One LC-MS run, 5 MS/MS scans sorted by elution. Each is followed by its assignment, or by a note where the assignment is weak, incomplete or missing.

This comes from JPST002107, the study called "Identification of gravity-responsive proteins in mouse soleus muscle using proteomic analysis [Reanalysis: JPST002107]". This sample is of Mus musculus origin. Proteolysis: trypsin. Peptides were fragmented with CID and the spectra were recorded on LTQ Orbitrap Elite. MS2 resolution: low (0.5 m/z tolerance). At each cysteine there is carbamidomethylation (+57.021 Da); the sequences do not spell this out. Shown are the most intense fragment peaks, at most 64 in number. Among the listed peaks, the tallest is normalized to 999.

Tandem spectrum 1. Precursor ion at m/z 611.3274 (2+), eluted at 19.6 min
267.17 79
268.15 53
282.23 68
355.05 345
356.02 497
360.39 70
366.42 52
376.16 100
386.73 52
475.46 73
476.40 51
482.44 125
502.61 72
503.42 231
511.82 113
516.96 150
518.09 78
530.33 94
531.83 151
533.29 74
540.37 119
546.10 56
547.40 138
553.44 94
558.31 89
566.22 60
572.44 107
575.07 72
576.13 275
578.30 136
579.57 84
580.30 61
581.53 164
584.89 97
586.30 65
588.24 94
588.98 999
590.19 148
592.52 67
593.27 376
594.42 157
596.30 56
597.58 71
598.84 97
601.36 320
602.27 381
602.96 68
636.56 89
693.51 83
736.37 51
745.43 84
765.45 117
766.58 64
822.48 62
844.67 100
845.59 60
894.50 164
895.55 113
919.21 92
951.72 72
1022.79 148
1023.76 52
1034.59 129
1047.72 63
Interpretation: unknown

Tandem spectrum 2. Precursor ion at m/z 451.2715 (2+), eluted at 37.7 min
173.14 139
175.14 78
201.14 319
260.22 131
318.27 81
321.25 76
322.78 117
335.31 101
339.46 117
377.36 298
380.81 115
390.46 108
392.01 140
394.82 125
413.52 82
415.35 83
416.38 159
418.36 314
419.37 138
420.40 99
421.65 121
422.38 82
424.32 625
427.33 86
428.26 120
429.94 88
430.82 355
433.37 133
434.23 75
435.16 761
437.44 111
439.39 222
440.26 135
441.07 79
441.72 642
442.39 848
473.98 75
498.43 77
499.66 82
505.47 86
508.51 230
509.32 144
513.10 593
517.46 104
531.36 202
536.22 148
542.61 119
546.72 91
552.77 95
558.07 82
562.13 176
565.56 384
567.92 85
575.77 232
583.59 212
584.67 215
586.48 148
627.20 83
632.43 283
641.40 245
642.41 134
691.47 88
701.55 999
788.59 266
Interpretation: LSDGVAVLK
Conf.: 55%
Ions assigned: 701.55: y7, 442.39: precursor-18(2+), 201.14: b2, 788.59: y8, 586.48: y6, 173.14: a2, 260.22: y2

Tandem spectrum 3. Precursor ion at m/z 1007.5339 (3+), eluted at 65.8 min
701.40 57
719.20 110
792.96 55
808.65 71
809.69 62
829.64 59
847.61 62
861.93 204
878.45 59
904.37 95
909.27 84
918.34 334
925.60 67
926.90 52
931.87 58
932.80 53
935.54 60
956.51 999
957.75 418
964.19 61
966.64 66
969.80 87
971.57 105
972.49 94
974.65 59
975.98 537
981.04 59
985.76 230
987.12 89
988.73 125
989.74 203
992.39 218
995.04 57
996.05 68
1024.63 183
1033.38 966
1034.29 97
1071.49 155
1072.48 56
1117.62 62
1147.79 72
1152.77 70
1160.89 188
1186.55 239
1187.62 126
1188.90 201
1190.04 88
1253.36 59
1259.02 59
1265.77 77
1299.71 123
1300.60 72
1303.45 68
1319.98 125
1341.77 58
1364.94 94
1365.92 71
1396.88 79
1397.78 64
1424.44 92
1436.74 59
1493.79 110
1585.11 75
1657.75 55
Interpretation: LNRPLTLSEKIVYGHLDDPANQEIER
Conf.: 90%
Theoretical neutral mass: 3019.5727 Da; Protein's organism: Mus musculus
Ions assigned: 956.51: y8, 1033.38: b18(2+), 975.98: b17(2+), 918.34: b16(2+), 1186.55: y10, 861.93: b15(2+), 1024.63: b9, 1071.49: y9, 1187.62: y10 isotope, 1299.71: y11, 1493.79: y13, 719.20: y12(2+), 1364.94: b12, 909.27: b16-18(2+), 1265.77: b11, 1585.11: b14, 1300.60: y11 isotope, 808.65: b7, 1365.92: b12 isotope, 1152.77: b10, 1436.74: y12, 1072.48: y9 isotope, 792.96: b14(2+)

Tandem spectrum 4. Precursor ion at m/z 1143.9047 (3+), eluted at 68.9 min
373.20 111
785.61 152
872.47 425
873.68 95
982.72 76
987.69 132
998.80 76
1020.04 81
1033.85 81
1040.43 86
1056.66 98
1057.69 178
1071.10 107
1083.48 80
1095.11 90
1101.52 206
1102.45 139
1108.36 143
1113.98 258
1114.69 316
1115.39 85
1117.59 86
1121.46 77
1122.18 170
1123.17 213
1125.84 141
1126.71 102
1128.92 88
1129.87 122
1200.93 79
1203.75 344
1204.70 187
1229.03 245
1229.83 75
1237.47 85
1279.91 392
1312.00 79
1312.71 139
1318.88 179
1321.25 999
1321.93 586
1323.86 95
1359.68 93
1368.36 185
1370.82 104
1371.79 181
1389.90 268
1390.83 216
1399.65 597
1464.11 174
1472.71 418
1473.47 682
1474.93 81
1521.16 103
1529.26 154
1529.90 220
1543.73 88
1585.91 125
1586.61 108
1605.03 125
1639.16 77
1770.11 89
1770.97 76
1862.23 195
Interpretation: CVLIFGVPSRVPKDEQGSAADSEDSPTIEAVR
Conf.: 99%
Theoretical neutral mass: 3428.6882 Da; Protein's organism: Mus musculus
Ions assigned: 1321.25: y25(2+), 1399.65: y27(2+), 872.47: y8, 1472.71: y28(2+), 1279.91: b24(2+), 1203.75: y11, 1389.90: y13, 1229.03: b11, 1390.83: y13 isotope, 1862.23: y18, 1204.70: y11 isotope, 1371.79: b26(2+) or y13-18, 1318.88: y12, 1464.11: y28-18(2+), 785.61: y7, 987.69: y9, 1585.91: y30(2+), 1605.03: y16, 1129.87: b10, 1370.82: y26(2+), 1056.66: b20(2+), 1543.73: b29(2+), 1200.93: a11, 1229.83: b11 isotope

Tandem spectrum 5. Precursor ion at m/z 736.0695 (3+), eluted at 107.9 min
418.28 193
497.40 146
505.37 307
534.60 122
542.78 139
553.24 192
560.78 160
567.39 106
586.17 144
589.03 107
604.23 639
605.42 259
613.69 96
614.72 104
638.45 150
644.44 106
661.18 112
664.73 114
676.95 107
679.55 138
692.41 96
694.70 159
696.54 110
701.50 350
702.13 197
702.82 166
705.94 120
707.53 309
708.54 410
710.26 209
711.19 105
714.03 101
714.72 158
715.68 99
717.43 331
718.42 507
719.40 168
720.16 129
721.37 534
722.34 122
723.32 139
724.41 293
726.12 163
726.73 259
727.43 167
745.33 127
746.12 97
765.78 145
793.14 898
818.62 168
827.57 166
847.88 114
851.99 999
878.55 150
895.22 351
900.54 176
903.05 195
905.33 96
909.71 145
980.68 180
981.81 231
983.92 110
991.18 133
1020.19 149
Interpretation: IIYYPQMAPVVITLVSDGAR
Conf.: 90%
Theoretical neutral mass: 2205.1868 Da; Protein's organism: Mus musculus
Ions assigned: 793.14: b14-18(2+), 604.23: y6, 895.22: b16(2+), 717.43: y7, 505.37: y5, 605.42: y6 isotope, 418.28: y4, 553.24: b4, 980.68: b8, 818.62: y8 or y16-18(2+), 827.57: y16(2+), 638.45: b11(2+), 589.03: b10(2+)